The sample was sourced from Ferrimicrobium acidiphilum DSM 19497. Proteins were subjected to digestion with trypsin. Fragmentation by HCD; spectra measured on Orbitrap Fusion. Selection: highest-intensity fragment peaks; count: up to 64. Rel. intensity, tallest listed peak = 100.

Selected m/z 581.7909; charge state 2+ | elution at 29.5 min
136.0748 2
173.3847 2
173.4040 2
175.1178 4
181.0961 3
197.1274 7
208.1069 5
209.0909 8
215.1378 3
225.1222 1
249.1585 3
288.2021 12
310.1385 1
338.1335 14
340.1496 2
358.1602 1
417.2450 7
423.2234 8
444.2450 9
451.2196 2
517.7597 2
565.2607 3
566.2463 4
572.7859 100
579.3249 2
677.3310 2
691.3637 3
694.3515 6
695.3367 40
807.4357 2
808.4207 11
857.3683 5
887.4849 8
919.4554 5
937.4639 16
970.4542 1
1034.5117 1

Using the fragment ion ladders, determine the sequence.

The precursor has m/z 581.7909 and charge 2+, which gives a neutral mass of 1161.567 Da.

Beginning at water plus a proton (19.018), read the y ions from the C-terminus:
y1 175.1178: +156.1000 = R
y2 288.2021: +113.0843 = L/I
y3 417.2450: +129.0429 = tentatively E
y5 695.3367: +278.0917 = a gap consistent with D + Y, or F + M, or M + M(+15.99)
y6 808.4207: +113.0840 = L/I
y7 937.4639: +129.0432 = E
y8 1034.5117: +97.0478 = P
Taking the last y ion from MH+ leaves 128.06 = Q

Combined: QPEL[278.0917 Da][129.0429 Da]LR. These steps give only the mass of each gap. L stands for leucine or isoleucine, which have the same mass.

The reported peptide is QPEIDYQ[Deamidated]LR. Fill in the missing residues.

- DY: calculated 278.090, observed 278.0917
- Q[Deamidated]: calculated 129.043, observed 129.0429
The peptide's calculated mass is 1161.567 Da.

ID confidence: 99%
Peak identities: 175.1178: y1, 288.2021: y2, 417.2450: y3, 695.3367: y5, 808.4207: y6, 937.4639: y7, 1034.5117: y8, 517.7597: y8++, 677.3310: y5-H2O, 919.4554: y7-H2O, 208.1069: b2-H2O, 209.0909: b2-NH3, 338.1335: b3-NH3, 451.2196: b4-NH3, 565.2607: b5-H2O, 566.2463: b5-NH3, 857.3683: b7-H2O, 970.4542: b8-H2O, 572.7859: p-H2O++, 340.1496: int. EID-H2O, 358.1602: int. EID, 136.0748: imm. Y